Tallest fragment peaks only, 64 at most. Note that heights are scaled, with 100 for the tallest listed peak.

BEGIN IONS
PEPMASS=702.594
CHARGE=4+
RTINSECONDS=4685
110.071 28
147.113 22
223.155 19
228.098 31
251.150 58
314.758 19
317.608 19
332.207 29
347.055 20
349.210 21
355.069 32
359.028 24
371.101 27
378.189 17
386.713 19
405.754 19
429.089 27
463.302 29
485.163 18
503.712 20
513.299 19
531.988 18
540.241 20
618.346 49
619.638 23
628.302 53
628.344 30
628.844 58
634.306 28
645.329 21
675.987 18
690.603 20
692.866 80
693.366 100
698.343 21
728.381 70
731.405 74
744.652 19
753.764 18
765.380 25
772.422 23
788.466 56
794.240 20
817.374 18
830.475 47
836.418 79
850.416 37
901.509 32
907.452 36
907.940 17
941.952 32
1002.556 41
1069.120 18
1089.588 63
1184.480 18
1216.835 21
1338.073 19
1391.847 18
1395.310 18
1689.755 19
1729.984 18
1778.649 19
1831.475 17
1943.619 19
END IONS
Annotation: 147.113 y(1) | 618.346 y(6) | 765.380 y(7) | 836.418 y(8) | 907.452 y(9) | 251.150 b(2) | 463.302 b(4) | 349.210 b(6)++ | 405.754 b(7)++ | 513.299 b(10)++ | 628.344 b(12)++ | 692.866 b(13)++ | 728.381 b(14)++ | 850.416 b(16)++ | 634.306 b(18)+++ | 772.422 y(8)-CH4SO | 332.207 b(3)-H2O | 941.952 b(18)-H2O++ | 223.155 a(2) | 110.071 Imm-H | 693.366 b(13)++ isotope
Rank 1: HLVIPHLGASTEEAEDNSAAM[Oxidation]AAETVK
Match confidence: 99%
Modified residues: oxidation on M21
Molecular formula: C118H191N33O44S
Matched intensity: 42%

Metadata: This sample is of Chlamydomonas reinhardtii origin. Sample details: material: soluble secretome of mating gametes; extract: SDS-PAGE gel slice, tryptic digest. Protease for the digest: trypsin. MS used: Orbitrap Fusion.